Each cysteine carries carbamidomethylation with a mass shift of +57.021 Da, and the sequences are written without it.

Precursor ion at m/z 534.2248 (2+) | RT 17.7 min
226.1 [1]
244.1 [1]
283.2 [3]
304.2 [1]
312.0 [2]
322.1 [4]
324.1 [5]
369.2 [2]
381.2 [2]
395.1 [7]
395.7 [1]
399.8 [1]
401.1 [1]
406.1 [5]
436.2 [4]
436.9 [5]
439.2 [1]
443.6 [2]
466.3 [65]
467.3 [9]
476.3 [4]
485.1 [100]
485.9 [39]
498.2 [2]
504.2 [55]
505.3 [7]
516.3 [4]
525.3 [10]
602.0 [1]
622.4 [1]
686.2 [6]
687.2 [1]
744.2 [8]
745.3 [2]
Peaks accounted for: y3 369.2, y4 466.3, y6 744.2, b2 324.1, b2-H3PO4 226.1, b4-H3PO4 504.2, prec-H3PO4++ 485.1, prec-H2O++ 525.3, y4 13C 467.3, b4-H3PO4 13C 505.3, y6 13C 745.3
Ranking: {"RS(ph)PT(ph)PPPR": 0.90}
Chemical formula: C39H68N14O17P2; Explained intensity: 73%; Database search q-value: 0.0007; Order not fixed by the main ion series: R1-S2, P3-T4, P6-R8

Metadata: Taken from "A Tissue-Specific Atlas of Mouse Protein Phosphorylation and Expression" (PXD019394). The sample was obtained from Mus musculus. Sample conditions: run type: fraction series; material: testis; extract: phosphopeptides, SCX-IMAC enrichment; fraction: 7. Proteins were subjected to digestion with trypsin. Instrument: LTQ Orbitrap (fragmentation by CID). MS2 resolution: low (0.5 m/z tolerance).